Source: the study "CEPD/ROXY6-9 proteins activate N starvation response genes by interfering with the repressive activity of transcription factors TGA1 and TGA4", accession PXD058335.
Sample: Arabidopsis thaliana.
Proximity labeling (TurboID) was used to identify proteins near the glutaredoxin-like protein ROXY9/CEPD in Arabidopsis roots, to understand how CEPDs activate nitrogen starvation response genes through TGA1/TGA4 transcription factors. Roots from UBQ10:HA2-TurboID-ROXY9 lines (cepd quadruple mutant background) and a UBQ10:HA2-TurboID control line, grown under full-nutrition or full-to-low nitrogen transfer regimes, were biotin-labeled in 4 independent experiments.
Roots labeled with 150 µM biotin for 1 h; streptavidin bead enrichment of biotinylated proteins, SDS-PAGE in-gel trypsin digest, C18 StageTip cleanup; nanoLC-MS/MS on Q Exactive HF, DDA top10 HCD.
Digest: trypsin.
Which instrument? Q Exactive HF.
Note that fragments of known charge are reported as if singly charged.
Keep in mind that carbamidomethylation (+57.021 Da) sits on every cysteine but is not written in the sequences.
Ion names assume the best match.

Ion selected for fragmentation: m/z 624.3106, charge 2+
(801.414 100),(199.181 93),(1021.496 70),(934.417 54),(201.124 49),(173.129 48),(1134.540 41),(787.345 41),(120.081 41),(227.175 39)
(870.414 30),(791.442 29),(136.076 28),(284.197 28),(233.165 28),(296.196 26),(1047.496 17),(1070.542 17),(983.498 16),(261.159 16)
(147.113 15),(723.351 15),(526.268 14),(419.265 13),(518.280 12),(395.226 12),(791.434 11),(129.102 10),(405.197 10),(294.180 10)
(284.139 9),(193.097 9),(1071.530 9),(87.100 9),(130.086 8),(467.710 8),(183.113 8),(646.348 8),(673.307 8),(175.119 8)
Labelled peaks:
- 147.113: y1
- 294.180: y2
- 395.226: y3
- 526.268: y4
- 673.307: y5
- 787.345: y6
- 934.417: y7
- 467.710: y7^2
- 1047.496: y8
- 1134.540: y9
- 201.124: b2
- 129.102: y1-H2O
- 130.086: y1-NH3
- 723.351: y6-CH4SO
- 870.414: y7-CH4SO
- 983.498: y8-CH4SO
- 183.113: b2-H2O
- 296.196: b3-H2O
- 173.129: a2
- 120.081: imm. F
Proposed sequence: ISLFNM[Oxidation]MTFK
Confidence: probable
PTMs: oxidation on M6 | Molecular formula: C57H90N12O15S2 | Bonds covered: 9 of 9 | Stretches of unproven order: none